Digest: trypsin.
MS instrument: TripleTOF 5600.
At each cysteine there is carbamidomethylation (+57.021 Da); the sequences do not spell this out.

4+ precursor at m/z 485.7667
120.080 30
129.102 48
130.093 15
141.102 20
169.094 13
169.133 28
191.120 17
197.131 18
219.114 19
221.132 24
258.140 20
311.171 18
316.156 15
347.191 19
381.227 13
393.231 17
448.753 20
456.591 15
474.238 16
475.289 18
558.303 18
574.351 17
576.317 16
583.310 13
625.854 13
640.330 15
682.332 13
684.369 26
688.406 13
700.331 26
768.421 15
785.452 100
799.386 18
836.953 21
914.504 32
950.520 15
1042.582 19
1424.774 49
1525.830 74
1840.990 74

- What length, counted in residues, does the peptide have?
  18 residues.

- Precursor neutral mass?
  The value is 1939.038 Da, the product of (m/z − 1.00728) and 4.

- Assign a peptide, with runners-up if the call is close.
  VPAFTGPEVKEPNVKAEK, very high

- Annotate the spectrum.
  347.191 -> y(3) | 475.289 -> y(4) | 574.351 -> y(5) | 688.406 -> y(6) | 785.452 -> y(7) | 393.231 -> y(7)++ | 914.504 -> y(8) | 1042.582 -> y(9) | 381.227 -> y(10)+++ | 684.369 -> y(12)++ | 456.591 -> y(12)+++ | 1424.774 -> y(13) | 1525.830 -> y(14) | 836.953 -> y(15)++ | 558.303 -> y(15)+++ | 1840.990 -> y(17) | 197.131 -> b(2) | 799.386 -> b(8) | 129.102 -> y(1)-H2O | 258.140 -> y(2)-H2O | 768.421 -> y(7)-NH3 | 448.753 -> y(8)-H2O++ | 169.133 -> a(2) | 191.120 -> int. AF-CO | 219.114 -> int. AF | 311.171 -> int. PNV | 474.238 -> int. PAFTG | 583.310 -> int. PEVKE | 120.080 -> imm. F

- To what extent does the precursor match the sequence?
  By calculation the m/z is 485.7676, which means an error of -1.9 ppm.

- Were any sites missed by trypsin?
  Yes, 2; the enzyme did not cut after K10 and K15.